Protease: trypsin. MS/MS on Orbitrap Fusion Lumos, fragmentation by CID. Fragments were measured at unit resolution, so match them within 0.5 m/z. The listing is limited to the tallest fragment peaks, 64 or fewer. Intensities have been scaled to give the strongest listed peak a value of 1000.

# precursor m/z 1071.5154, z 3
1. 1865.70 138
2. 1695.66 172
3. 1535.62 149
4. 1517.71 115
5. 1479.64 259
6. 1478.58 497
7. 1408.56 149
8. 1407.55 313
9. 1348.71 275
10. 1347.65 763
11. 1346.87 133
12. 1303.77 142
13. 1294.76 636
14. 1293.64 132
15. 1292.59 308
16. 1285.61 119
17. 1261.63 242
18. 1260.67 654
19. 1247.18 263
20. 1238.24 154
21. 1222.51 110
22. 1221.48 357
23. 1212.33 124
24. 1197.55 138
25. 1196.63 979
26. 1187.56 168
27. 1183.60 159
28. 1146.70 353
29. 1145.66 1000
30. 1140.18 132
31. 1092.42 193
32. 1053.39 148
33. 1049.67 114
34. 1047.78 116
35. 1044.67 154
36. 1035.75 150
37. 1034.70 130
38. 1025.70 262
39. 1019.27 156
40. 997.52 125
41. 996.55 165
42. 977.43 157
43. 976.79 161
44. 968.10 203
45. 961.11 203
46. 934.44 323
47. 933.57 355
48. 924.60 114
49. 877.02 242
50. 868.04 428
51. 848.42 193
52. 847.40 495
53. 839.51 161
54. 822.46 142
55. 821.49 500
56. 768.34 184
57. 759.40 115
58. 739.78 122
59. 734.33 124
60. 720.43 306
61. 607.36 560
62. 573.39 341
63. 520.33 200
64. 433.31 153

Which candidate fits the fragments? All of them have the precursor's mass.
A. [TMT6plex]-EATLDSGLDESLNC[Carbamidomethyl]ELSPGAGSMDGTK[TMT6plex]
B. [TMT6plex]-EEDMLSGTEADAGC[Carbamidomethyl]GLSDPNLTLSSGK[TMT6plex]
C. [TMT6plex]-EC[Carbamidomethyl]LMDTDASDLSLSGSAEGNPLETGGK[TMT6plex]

B fits best. b and y ions matched: 11 for A, 28 for B and 4 for C.

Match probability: 0.99
Assignments: 433.31 (y2 +GK[TMT6plex]) | 520.33 (y3 +S) | 607.36 (y4 +S) | 720.43 (y5 +L) | 821.49 (y6 +T) | 1145.66 (y9 +PNL) | 573.39 (y9^2) | 1260.67 (y10 +D) | 1347.65 (y11 +S) | 868.04 (y15^2) | 961.11 (y17^2 +DA) | 996.55 (y18^2 +A) | 1183.60 (y22^2) | 734.33 (b4) | 847.40 (b5 +L) | 1092.42 (b8 +SGT) | 1221.48 (b9 +E) | 1292.59 (b10 +A) | 1407.55 (b11 +D) | 1478.58 (b12 +A) | 739.78 (b12^2) | 1535.62 (b13 +G) | 768.34 (b13^2) | 1695.66 (b14 +C[Carbamidomethyl]) | 877.02 (b15^2 +G) | 1865.70 (b16 +L) | 933.57 (b16^2) | 976.79 (b17^2 +S) | 1034.70 (b18^2 +D) | 1196.63 (b21^2 +PNL) | 1247.18 (b22^2 +T) | 1303.77 (b23^2 +L) | 924.60 (b16-H2O^2) | 968.10 (b17-H2O^2) | 1025.70 (b18-H2O^2) | 1187.56 (b21-H2O^2) | 1238.24 (b22-H2O^2) | 1294.76 (b23-H2O^2) | 759.40 (y13^2 or b13-H2O^2) | 839.51 (y14^2 or b14-H2O^2) | 1140.18 (y21^2 or b20^2) | 1517.71 (y13 or b13-H2O) | 822.46 (y6 isotope) | 1146.70 (y9 isotope) | 1222.51 (b9 isotope) | 1261.63 (y10 isotope) | 1293.64 (b10 isotope) | 1348.71 (y11 isotope) | 1408.56 (b11 isotope) | 1479.64 (b12 isotope)